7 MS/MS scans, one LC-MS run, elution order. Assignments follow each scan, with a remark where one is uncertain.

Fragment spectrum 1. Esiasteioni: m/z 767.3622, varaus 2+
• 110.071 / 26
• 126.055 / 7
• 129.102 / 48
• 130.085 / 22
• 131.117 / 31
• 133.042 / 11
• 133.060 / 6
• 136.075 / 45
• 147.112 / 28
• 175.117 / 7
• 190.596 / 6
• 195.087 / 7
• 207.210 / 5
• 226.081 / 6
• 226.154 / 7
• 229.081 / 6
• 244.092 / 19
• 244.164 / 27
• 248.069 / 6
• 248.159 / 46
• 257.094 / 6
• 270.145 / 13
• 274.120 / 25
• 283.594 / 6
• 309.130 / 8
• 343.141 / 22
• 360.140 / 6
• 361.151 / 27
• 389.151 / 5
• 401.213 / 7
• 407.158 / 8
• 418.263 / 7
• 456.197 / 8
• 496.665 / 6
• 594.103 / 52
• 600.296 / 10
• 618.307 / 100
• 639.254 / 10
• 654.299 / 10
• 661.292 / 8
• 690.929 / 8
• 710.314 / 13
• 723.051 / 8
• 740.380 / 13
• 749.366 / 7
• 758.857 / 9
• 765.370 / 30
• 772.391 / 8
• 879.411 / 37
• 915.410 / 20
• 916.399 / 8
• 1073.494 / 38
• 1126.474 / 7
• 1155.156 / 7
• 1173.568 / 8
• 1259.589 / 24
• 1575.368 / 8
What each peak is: y1+ +K 147.112, y2+ +T 248.159, y6+ 618.307, y7+ +F 765.370, y8+ +N 879.411, y10+ +GH 1073.494, y12+ +SV 1259.589, y13++ +C[Carbamidomethyl] 710.314, b2+ +IC[Carbamidomethyl] 274.120, b3+ +S 361.151, b6+ +VGH 654.299, b8+ +NF 915.410, y1-H2O+ 129.102, y1-NH3+ 130.085, y6-H2O+ 600.296, b3-H2O+ 343.141, int(GH) 195.087, int(C[Carbamidomethyl]S) 248.069, int(GHN) 309.130, int(GHNF) 456.197, immonium H 110.071, immonium C(cam) 133.042
Candidates, best first: {"IC[Carbamidomethyl]SVGHNFPGSETK via the M+1 peak": "confident"}

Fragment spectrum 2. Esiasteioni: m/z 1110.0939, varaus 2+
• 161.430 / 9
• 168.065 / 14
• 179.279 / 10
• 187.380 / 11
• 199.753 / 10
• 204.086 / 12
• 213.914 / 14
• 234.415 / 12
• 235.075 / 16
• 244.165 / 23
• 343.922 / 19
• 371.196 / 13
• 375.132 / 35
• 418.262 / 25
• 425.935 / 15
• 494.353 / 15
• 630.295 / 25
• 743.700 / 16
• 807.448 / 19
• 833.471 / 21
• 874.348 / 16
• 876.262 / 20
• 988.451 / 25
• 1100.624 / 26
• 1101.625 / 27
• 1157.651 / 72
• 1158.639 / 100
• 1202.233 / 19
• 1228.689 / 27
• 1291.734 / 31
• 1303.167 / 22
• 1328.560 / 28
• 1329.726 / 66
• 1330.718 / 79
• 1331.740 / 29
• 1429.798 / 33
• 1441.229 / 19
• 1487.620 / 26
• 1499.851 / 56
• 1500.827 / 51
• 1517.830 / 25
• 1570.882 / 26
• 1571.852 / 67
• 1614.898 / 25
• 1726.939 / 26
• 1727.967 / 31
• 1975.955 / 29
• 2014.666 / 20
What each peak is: y4+ 418.262, y8+ 833.471, y11+ +PGL 1100.624, y12+ +G 1157.651, y13+ +A 1228.689, y14+ +T 1329.726, y16+ +AV 1499.851, y17+ +A 1570.882, y19+ +GV 1726.939, b2+ +M[Oxidation]S 235.075, b4-H2O+ 375.132, b7-H2O+ 630.295, y11+ isotope 1101.625, y14+ isotope 1330.718
Candidates, best first: {"M[Oxidation]SGTVGVAAVTAGPGLTNTVTAVK via the M+1 peak": "fairly confident"}

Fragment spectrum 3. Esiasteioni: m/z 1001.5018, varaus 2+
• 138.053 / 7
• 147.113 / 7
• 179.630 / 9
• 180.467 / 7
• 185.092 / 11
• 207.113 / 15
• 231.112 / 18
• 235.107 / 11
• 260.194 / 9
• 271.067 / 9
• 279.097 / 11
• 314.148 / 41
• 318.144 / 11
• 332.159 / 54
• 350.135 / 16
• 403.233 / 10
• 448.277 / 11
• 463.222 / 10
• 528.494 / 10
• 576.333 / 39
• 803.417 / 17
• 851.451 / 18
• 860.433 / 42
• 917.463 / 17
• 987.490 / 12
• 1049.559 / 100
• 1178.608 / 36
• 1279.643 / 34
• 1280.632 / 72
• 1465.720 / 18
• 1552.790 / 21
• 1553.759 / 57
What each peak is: y1+ +K 147.113, y2+ +I 260.194, y4+ +ST 448.277, y6+ +GA 576.333, y8+ +FQ 851.451, y10+ +PT 1049.559, y11+ +E 1178.608, y12+ +T 1279.643, y13+ +W 1465.720, y14+ +S 1552.790, b2-H2O+ 231.112, b3-H2O+ 332.159
Candidates, best first: {"FTTVSWTEPTFQGASTIK via the M+1 peak": "confident"}

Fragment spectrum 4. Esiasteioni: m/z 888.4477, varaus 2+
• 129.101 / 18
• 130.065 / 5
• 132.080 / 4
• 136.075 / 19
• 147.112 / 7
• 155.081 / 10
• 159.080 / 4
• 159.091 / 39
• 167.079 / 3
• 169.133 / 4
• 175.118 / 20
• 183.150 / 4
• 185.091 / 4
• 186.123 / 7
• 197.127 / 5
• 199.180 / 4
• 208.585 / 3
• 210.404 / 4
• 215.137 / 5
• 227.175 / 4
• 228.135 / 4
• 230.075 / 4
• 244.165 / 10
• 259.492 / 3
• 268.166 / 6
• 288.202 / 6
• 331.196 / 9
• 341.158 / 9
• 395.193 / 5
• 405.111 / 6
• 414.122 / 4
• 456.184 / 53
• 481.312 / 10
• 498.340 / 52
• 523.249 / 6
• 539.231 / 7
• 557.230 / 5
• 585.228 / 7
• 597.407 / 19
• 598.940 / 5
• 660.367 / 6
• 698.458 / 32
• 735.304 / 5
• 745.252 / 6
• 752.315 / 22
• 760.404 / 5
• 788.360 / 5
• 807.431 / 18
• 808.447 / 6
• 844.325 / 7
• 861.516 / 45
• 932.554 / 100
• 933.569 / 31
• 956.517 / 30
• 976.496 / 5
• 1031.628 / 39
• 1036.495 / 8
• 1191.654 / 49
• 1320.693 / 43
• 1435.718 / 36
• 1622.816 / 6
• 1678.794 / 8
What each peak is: y1+ +R 175.118, y2+ +I 288.202, y4+ +PL 498.340, y5+ +V 597.407, y6+ +T 698.458, y7+ +Y 861.516, y8+ +A 932.554, y9+ +V 1031.628, y10+ +C[Carbamidomethyl] 1191.654, y11+ +E 1320.693, y12+ +D 1435.718, b2+ +PG 155.081, b3+ +W 341.158, b4+ +D 456.184, b5+ +E 585.228, b6+ +C[Carbamidomethyl] 745.252, b7+ +V 844.325, y4-NH3+ 481.312, a5+ 557.230, int(VP-CO) 169.133, int(VP) 197.127, int(LI-CO) 199.180, int(LI) 227.175, immonium Y 136.075, immonium W 159.091
Candidates, best first: {"PGWDEC[Carbamidomethyl]VAYTVPLIR": "confident"}

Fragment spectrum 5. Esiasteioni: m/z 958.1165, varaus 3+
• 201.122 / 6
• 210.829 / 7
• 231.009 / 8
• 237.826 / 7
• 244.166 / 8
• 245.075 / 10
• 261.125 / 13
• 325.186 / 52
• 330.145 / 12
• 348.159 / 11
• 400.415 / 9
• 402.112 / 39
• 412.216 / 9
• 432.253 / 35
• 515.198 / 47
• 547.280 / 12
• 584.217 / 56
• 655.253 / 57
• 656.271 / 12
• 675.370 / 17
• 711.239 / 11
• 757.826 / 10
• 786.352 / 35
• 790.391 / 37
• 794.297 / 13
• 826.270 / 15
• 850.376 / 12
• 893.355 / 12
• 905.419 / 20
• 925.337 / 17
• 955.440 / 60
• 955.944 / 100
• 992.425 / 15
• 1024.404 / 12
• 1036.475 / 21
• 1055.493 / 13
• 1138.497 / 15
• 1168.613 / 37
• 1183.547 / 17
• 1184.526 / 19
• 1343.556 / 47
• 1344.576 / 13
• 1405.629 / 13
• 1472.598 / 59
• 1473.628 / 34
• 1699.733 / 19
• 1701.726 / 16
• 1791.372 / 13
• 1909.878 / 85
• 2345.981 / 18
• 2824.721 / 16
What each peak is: y4+ 432.253, y5+ +D 547.280, y6+ +K 675.370, y7+ +D 790.391, y8+ +D 905.419, y9+ +M 1036.475, y10+ +F 1183.547, y11+ +C[Carbamidomethyl] 1343.556, y12+ +E 1472.598, y14+ +NI 1699.733, y14++ 850.376, y16+ +PI 1909.878, y16++ 955.440, y18++ +SI 1055.493, b2+ +LM[Oxidation] 261.125, b3+ +S 348.159, b3-H2O+ 330.145, int(PIN) 325.186, y16++ isotope 955.944
Candidates, best first: {"LM[Oxidation]SANTQSIPINIEC[Carbamidomethyl]FMDDKDVTGR via the M+1 peak": "fairly confident"}

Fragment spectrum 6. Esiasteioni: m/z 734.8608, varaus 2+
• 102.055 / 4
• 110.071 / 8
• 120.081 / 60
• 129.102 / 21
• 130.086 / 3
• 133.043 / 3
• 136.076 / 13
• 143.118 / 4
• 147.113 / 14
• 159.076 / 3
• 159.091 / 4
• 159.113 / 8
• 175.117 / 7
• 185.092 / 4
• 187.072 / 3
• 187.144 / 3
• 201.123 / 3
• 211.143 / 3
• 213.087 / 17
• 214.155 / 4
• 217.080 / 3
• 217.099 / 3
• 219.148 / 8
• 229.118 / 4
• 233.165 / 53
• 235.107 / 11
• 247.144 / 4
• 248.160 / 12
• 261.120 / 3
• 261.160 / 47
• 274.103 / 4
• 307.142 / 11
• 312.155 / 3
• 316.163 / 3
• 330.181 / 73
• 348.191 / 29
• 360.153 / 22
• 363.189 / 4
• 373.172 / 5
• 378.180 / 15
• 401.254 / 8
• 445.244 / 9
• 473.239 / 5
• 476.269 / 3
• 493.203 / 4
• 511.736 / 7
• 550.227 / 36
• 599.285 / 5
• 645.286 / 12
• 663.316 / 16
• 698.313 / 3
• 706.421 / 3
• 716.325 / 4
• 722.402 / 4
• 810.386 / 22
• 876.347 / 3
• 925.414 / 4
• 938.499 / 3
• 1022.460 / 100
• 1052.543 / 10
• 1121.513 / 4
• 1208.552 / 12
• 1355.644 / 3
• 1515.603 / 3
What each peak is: nothing assigned
Candidates, best first: no reliable match

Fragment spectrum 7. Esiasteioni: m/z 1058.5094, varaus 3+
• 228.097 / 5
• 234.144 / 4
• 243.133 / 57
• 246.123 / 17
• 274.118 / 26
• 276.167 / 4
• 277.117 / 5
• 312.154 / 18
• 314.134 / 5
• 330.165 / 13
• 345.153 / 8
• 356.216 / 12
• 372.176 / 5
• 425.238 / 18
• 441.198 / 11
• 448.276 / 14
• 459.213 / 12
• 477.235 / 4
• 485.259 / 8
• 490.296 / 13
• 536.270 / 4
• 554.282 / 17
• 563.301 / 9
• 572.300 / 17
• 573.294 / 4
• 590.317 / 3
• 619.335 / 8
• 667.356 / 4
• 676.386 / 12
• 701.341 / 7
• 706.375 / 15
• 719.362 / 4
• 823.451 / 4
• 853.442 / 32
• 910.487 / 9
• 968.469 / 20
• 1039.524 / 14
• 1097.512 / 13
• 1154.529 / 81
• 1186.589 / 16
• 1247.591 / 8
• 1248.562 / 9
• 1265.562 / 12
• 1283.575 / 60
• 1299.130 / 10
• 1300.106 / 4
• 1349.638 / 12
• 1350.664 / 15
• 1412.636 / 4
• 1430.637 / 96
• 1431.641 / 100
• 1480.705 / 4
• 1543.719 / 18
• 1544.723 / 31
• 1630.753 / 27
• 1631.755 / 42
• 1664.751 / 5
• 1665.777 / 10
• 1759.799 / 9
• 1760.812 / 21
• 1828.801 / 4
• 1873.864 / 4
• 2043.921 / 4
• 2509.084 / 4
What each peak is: y2+ +SK 234.144, y4+ +TI 448.276, y5+ +D 563.301, y6+ +L 676.386, y7+ +F 823.451, y8+ +S 910.487, y9+ +E 1039.524, y10+ +F 1186.589, y11+ +Y 1349.638, y14+ +GEE 1664.751, b2+ +SW 274.118, b3+ +A 345.153, b24++ 1412.636, a2+ 246.123
Candidates, best first: {"SWAETPSEIKDVYGEEYFESFLDTISK via the M+3 peak": "fairly confident"}

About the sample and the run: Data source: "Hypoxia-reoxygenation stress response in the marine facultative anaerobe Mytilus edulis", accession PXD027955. Origin (species): Mytilus edulis. Recorded for this sample: material: digestive gland mitochondria; extract: phosphoprotein enrichment; treatment: hypoxia-reoxygenation (10 min anoxia, 15 min reoxygenation). The digestion used trypsin. MS instrument: Q Exactive.